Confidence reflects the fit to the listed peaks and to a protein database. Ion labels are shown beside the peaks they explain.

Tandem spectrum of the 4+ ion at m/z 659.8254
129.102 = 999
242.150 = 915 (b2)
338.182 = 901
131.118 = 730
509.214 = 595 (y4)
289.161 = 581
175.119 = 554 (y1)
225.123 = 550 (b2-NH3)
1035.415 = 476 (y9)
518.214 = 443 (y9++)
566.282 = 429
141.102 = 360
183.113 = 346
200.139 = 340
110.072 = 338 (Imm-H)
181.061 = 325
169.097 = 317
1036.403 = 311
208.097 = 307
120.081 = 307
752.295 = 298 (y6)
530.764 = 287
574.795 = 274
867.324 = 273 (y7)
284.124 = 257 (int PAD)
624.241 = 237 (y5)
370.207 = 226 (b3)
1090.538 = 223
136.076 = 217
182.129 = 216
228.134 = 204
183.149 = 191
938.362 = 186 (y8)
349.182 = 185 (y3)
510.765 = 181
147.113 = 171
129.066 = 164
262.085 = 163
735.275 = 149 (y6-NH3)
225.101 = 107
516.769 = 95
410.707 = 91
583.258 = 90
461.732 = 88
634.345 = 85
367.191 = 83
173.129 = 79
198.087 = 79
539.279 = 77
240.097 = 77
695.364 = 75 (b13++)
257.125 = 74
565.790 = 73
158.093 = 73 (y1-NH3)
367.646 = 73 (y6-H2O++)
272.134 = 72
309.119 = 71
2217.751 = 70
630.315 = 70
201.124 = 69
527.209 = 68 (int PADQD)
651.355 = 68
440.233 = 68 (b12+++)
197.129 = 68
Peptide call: LQQVTSPSRPSHAVIPADQDC[+57.0215]SSR
Posterior probability: 99%
Modified residues: carbamidomethylation on C21
Theoretical neutral mass: 2635.2773 Da
Error: -1.8 ppm
Bond coverage: 12 of 23
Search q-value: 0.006
Protein match: DNA repair protein RAD52 homolog (RAD52, P43351)
Residues: 219-242
Measured neutral mass: 2635.272 Da
Residues the ladder does not order: L1-Q2, V4-H12, V14-I15

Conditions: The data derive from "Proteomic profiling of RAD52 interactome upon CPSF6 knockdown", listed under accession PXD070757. Species: Homo sapiens. Conditions of this sample: strain: HEK293T; material: cells; treatment: RAD52-FLAG bait; extract: anti-FLAG immunoprecipitation. Enzyme: trypsin. Recorded with HCD fragmentation (instrument: Q Exactive).